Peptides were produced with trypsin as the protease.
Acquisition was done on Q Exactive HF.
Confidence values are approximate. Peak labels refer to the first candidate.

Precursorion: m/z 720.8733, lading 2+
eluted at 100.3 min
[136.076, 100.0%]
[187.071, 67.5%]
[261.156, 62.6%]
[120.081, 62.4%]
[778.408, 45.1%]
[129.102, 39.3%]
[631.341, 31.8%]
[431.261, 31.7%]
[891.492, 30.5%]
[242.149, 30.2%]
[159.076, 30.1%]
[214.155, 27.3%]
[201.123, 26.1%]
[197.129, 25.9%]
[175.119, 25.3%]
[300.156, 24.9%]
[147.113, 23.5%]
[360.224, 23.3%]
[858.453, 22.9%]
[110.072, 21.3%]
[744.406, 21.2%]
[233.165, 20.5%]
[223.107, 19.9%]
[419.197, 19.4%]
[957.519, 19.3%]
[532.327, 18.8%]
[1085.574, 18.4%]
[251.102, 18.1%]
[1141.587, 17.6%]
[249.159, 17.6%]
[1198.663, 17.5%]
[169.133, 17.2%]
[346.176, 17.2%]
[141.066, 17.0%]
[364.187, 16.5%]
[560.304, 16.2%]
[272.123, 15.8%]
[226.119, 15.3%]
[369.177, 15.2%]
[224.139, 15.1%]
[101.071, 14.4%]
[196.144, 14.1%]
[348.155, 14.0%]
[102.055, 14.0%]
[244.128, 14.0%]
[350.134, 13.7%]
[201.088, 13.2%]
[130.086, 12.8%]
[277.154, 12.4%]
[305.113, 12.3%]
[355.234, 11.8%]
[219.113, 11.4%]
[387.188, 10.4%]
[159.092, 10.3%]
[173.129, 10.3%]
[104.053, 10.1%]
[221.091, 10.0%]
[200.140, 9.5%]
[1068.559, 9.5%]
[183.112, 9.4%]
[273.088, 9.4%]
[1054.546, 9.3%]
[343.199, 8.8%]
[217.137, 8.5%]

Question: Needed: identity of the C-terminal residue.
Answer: Lysine, written K.

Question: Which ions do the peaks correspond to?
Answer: 147.113 y1; 261.156 y2; 360.224 y3; 431.261 y4; 560.304 y5; 631.341 y6; 778.408 y7; 891.492 y8; 1141.587 y10; 187.071 b2; 300.156 b3; 387.188 b4; 129.102 y1-H2O; 130.086 y1-NH3; 244.128 y2-NH3; 343.199 y3-NH3; 369.177 b4-H2O; 159.076 a2; 173.129 int(IS-CO); 183.112 int(IS-H2O); 201.088 int(AE); 201.123 int(IS); 219.113 int(FA); 223.107 int(SY-CO); 249.159 int(YL-CO); 251.102 int(SY); 272.123 int(AEA); 277.154 int(YL); 346.176 int(ISY-H2O); 348.155 int(FAE); 364.187 int(ISY); 102.055 imm. E; 120.081 imm. F; 136.076 imm. Y

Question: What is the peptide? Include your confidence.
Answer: {"GEISYLFAEAVNK": "almost certain, 99%"}